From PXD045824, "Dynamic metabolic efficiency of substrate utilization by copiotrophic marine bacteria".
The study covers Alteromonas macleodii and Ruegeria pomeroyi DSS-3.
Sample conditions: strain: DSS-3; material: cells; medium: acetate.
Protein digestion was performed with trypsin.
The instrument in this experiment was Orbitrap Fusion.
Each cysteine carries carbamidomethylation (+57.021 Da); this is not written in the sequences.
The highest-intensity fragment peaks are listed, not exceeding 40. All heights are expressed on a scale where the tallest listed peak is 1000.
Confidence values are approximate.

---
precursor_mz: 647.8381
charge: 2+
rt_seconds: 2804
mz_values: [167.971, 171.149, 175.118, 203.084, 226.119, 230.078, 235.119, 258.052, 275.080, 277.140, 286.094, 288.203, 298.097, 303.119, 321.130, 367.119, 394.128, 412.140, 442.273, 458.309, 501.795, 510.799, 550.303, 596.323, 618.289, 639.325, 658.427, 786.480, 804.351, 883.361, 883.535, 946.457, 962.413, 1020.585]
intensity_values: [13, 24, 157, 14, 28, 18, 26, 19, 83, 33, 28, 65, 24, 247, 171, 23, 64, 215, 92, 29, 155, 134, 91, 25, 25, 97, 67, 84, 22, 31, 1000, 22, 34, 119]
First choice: NCHPQTVAVIR (near certain)
Formula: C54H91N19O16S
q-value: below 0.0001
Organism: Ruegeria pomeroyi
Order not fixed by the main ion series: N1-C2, T6-V7, A8-V9
Marked peaks: 175.118 -> y1+, 288.203 -> y2+, 458.309 -> y4+, 658.427 -> y6+, 786.480 -> y7+, 883.535 -> y8+, 442.273 -> y8++, 1020.585 -> y9+, 510.799 -> y9++, 275.080 -> b2+, 412.140 -> b3+, 501.795 -> y9-H2O++, 258.052 -> b2-NH3+, 394.128 -> b3-H2O+, 639.325 -> parent-NH3++, 226.119 -> internal PQ, 235.119 -> internal HP, 298.097 -> internal CH